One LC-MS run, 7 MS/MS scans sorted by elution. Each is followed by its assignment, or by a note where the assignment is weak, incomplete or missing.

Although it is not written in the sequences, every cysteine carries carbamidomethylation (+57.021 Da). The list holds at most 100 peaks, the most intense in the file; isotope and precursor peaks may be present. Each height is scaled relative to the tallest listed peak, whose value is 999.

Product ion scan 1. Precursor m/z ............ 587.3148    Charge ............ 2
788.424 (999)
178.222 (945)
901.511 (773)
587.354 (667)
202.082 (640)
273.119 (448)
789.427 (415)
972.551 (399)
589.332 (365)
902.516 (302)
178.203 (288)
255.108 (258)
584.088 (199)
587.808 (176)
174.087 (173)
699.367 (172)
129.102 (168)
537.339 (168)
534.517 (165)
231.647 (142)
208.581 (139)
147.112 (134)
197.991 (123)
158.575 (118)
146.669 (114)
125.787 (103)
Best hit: SNAAAAALDK[+114.0429]K
Probability: 90%
Next best: none in contention
PTMs: a diglycine remnant of ubiquitin on K10
Molecular formula: C48H84N16O18
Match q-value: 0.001
Measured neutral mass: 1172.615 Da
Annotation:
y1: 147.112
y8: 901.511
y9: 972.551
b2: 202.082
b3: 273.119
y1-H2O: 129.102
b3-H2O: 255.108
a2: 174.087
y8 13C: 902.516

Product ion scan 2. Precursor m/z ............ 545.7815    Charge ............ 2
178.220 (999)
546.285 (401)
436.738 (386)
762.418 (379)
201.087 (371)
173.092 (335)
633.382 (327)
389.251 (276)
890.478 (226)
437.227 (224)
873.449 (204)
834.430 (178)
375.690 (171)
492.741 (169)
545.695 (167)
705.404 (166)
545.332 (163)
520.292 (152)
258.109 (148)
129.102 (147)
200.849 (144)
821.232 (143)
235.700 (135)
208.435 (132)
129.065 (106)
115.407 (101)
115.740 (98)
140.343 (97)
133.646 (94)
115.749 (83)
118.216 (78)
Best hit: AEQEIMK[+114.0429]K
Probability: 95%
Next best: AEQEIMKK[+114.0429] 5%
PTMs: a diglycine remnant of ubiquitin on K7
Molecular formula: C45H79N13O16S
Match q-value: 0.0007
Measured neutral mass: 1089.548 Da
Annotation for the first candidate:
y2: 389.251
y3: 520.292
y5: 762.418
y6: 890.478
b2: 201.087
y1-H2O: 129.102
y6-NH3: 873.449
y6-H2O 2+: 436.738
y6-NH3 2+: 437.227
a2: 173.092
int EQ: 258.109

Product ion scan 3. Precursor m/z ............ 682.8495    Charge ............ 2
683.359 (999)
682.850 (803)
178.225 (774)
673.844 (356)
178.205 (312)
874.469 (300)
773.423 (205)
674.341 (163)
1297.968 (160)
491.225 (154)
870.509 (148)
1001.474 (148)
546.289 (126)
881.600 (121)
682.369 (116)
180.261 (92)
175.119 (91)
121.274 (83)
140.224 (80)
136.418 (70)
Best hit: [-17.0265]-QIEHTLNEK[+114.0429]R
Probability: 90%
Next best: none in contention
PTMs: cyclisation to pyroglutamate on the N-terminus and a diglycine remnant of ubiquitin on K9
Molecular formula: C57H93N19O20
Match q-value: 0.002
Measured neutral mass: 1363.684 Da
Annotation:
y1: 175.119
y3: 546.289
y5: 773.423
y6: 874.469
b4: 491.225
prec-H2O 2+: 673.844
prec 2+: 682.850
prec-H2O 2+ 13C: 674.341

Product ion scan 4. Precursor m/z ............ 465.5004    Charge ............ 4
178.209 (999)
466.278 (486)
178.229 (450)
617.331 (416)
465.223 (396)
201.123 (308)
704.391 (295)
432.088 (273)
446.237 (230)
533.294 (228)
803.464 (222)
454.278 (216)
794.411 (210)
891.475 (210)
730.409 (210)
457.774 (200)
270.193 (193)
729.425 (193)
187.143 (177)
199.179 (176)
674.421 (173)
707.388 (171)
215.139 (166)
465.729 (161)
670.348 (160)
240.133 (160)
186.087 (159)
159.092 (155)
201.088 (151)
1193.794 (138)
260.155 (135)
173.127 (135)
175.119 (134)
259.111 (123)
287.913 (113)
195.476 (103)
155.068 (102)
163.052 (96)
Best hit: RIPSTDANLPSGGK[+114.0429]GFK
Probability: 75%
Next best: RIPSTDANLPSGGKGFK[+114.0429] 10%
Measured neutral mass: 1857.972 Da
Annotation for the first candidate:
y6: 707.388
y7: 794.411
y8: 891.475
y8 2+: 446.237
b2: 270.193
b4: 454.278
b6: 670.348
b10 2+: 533.294
b3-H2O 2+: 175.119

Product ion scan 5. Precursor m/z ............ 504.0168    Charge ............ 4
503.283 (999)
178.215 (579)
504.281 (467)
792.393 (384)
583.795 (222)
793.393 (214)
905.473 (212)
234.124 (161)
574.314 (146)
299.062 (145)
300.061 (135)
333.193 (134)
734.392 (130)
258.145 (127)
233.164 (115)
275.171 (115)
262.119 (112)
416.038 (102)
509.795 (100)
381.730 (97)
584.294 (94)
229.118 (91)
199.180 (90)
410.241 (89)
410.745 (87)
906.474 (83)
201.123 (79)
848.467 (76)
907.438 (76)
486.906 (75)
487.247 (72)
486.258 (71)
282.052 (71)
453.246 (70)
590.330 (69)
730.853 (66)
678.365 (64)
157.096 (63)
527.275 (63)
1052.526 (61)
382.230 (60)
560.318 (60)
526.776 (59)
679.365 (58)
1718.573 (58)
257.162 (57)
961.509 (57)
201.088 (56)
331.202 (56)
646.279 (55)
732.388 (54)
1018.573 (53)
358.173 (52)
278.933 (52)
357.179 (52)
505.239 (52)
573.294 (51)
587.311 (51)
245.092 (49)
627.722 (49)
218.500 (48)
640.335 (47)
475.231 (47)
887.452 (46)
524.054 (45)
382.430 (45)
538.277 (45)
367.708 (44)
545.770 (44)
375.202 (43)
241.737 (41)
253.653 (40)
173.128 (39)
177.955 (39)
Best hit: TK[+114.0429]KDFINFISDKEWK
Probability: 55%
Next best: TKK[+114.0429]DFINFISDKEWK 45%
Measured neutral mass: 2012.038 Da
Annotation for the first candidate:
y2: 333.193
y4: 590.330
y6: 792.393
y7: 905.473
y7 2+: 453.246
y8: 1052.526
y8 2+: 526.776
y9 2+: 583.795
y10 2+: 640.335
b4: 587.311
b5: 734.392
b7: 961.509
y4-NH3: 573.294
y7-H2O: 887.452
int FIN: 375.202
int KDFI: 504.281
y8 2+ 13C: 527.275
y9 2+ 13C: 584.294
y6 13C: 793.393
y7 13C: 906.474

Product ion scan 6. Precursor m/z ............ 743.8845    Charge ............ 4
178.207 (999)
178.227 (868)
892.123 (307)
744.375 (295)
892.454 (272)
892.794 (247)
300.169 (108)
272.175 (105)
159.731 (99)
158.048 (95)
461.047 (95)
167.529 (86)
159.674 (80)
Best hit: IWPEIK[+114.0429]VPRPDALDNESWGFVHPR
Probability: 60%
Next best: none in contention
Measured neutral mass: 2971.509 Da
Annotation:
y2: 272.175
b2: 300.169

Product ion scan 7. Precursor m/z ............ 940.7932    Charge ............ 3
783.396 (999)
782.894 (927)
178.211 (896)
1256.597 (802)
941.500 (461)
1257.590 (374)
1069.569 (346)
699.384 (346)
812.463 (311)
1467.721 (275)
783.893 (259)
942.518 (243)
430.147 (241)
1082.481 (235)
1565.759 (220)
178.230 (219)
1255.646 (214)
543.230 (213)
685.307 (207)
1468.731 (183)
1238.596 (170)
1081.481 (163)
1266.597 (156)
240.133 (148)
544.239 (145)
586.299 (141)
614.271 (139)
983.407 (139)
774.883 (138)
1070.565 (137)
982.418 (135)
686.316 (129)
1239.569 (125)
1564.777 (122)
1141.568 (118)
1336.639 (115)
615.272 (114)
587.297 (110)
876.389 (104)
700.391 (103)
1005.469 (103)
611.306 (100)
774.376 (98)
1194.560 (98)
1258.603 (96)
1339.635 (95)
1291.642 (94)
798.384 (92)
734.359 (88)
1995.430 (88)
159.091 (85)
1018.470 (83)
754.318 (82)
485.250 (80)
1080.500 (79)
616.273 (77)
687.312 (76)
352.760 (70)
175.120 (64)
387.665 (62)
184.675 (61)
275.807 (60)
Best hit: [-17.0265]-QKPNLGK[+114.0429]YDDPPDWQEILTYFR
Probability: 95%
Next best: none in contention
PTMs: cyclisation to pyroglutamate on the N-terminus and a diglycine remnant of ubiquitin on K7
Molecular formula: C130H186N32O39
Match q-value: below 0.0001
Measured neutral mass: 2819.358 Da
Annotation:
y1: 175.120
y3: 485.250
y4: 586.299
y5: 699.384
y6: 812.463
y8: 1069.569
y9: 1255.646
y11: 1467.721
y11 2+: 734.359
y12: 1564.777
y12 2+: 782.894
b2: 240.133
b9: 1141.568
b10: 1256.597
b14 2+: 876.389
y12-NH3 2+: 774.376
b10-H2O: 1238.596
b10-NH3: 1239.569
b11-NH3: 1336.639
imm W: 159.091
y5 13C: 700.391
y12-NH3 2+ 13C: 774.883
y12 2+ 13C: 783.396
y12 2+ 13C2: 783.893
y8 13C: 1070.565
b10 13C: 1257.590
b10 13C2: 1258.603
y11 13C: 1468.731

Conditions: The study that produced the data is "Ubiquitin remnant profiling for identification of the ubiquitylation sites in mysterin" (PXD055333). Organism(s): Homo sapiens. Sample conditions: strain: HEK293T; material: cells; genotype: mysterin RING finger and ATPase mutant (H4014N/K2426A/K2775A) overexpression; extract: K-ε-GG ubiquitin remnant peptide enrichment. Digestion of the proteins employed trypsin. Instrument: Orbitrap Fusion Lumos, HCD.